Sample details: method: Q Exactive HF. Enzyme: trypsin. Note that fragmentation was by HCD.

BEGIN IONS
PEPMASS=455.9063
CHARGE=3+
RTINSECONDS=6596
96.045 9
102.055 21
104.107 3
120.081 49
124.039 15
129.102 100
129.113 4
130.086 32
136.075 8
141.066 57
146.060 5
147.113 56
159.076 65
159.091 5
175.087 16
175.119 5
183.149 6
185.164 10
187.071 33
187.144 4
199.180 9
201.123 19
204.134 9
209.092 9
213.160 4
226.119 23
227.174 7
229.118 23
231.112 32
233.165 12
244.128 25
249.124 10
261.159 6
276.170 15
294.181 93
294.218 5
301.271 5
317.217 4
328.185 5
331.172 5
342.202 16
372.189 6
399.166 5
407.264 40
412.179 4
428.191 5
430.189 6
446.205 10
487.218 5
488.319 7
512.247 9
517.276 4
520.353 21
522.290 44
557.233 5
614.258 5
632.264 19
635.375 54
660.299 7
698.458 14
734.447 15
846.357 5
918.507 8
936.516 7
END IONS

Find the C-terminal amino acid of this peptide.
Lysine (K)

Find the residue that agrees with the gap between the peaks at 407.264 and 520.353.
A residue mass of 113.084, that of leucine or isoleucine (L/I), matches the observed gap of 113.089.

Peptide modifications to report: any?
Yes. Present: oxidation on W5.

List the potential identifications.
  GEDKW[Oxidation]VDLIFK: 90%

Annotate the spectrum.
m/z 129.102: y1-H2O
m/z 294.181: y2
m/z 159.076: a2
m/z 147.113: y1
m/z 635.375: y5
m/z 120.081: F immonium
m/z 407.264: y3
m/z 187.071: b2
m/z 130.086: y1-NH3
m/z 244.128: internal DK
m/z 229.118: internal DL
m/z 520.353: y4
m/z 102.055: E immonium
m/z 201.123: internal DL-CO
m/z 632.264: b5
m/z 342.202: internal DLI
m/z 734.447: y6
m/z 276.170: y2-H2O
m/z 233.165: internal IF-CO
m/z 446.205: internal DKW[Oxidation]
m/z 199.180: internal LI-CO
m/z 204.134: y3++
m/z 918.507: y7-H2O
m/z 227.174: internal LI
m/z 936.516: y7
m/z 430.189: b4
m/z 261.159: internal IF
m/z 328.185: internal VDL
m/z 614.258: b5-H2O
m/z 846.357: b7
m/z 159.091: W immonium
m/z 412.179: b4-H2O

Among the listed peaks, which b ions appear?
b2, b4, b5 and b7.

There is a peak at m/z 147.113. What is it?
m/z 147.113 is due to y1, that is, the last residue (K), charge 1+.